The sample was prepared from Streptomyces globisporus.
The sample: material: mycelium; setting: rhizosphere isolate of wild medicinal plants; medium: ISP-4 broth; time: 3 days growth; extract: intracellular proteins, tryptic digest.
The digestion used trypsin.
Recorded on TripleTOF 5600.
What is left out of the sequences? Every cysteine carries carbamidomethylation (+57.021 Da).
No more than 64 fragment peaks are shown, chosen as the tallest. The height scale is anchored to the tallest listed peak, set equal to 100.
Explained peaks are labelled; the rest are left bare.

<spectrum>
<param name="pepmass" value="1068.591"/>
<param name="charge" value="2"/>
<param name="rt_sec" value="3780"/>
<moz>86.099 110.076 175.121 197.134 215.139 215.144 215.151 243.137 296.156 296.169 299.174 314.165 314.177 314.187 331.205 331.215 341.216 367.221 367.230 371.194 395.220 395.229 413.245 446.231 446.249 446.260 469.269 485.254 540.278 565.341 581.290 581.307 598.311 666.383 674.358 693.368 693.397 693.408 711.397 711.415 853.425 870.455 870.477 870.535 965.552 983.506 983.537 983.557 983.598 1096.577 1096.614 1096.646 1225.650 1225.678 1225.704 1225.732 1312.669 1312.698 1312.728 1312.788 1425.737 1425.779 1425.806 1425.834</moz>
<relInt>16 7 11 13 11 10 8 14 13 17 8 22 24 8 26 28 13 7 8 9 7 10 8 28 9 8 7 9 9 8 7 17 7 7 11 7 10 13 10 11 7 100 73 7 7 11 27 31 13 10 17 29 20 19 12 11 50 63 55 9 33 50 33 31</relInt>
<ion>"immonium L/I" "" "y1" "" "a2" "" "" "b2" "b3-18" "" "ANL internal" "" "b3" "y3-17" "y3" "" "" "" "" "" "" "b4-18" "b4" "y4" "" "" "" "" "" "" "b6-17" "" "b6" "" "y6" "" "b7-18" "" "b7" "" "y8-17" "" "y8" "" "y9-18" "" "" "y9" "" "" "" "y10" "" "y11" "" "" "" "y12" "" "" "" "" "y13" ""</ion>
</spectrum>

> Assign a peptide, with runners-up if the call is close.
EIAVANLLSELLPVLDDVGR
How sure: 0.99